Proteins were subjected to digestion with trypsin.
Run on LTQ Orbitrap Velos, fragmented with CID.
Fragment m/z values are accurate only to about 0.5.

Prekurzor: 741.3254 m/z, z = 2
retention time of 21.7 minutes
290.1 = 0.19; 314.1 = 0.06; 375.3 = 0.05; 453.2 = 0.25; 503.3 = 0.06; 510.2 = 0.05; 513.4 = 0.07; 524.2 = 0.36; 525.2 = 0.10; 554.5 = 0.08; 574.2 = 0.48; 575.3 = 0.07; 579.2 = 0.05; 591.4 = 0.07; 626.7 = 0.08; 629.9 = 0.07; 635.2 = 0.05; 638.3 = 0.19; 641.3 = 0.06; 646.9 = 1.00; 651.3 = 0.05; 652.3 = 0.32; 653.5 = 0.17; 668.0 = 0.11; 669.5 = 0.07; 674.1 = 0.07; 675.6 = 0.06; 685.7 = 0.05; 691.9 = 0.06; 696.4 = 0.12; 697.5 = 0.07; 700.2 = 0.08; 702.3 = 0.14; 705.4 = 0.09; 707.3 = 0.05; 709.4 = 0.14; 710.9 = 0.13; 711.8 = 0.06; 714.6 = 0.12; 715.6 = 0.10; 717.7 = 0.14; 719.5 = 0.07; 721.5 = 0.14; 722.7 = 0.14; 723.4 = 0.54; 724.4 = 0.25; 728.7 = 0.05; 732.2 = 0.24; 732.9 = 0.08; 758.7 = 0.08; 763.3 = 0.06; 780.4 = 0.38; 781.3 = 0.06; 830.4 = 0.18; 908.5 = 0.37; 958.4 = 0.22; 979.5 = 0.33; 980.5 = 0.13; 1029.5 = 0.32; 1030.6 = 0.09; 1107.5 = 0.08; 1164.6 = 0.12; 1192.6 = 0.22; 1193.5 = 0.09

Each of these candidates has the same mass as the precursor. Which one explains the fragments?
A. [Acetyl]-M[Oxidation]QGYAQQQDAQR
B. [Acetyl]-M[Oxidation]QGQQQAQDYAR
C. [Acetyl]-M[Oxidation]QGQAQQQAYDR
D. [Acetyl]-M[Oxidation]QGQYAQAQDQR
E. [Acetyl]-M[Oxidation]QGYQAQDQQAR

C ([Acetyl]-M[Oxidation]QGQAQQQAYDR).

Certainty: confident
Marked peaks: 290.1 (a2 or y2) | 375.3 (b3) | 453.2 (y3) | 503.3 (b4) | 524.2 (y4) | 525.2 (y4 M+1) | 554.5 (y9 2+) | 574.2 (b5) | 575.3 (b5 M+1) | 635.2 (y5-NH3) | 646.9 (y11 2+) | 652.3 (y5) | 653.5 (y5 M+1) | 702.3 (b6) | 732.2 (precursor-H2O 2+) | 763.3 (y6-NH3) | 780.4 (y6) | 781.3 (y6 M+1) | 830.4 (b7) | 908.5 (y7) | 958.4 (b8) | 979.5 (y8) | 980.5 (y8 M+1) | 1029.5 (b9) | 1030.6 (b9 M+1) | 1107.5 (y9) | 1164.6 (y10) | 1192.6 (b10) | 1193.5 (b10 M+1)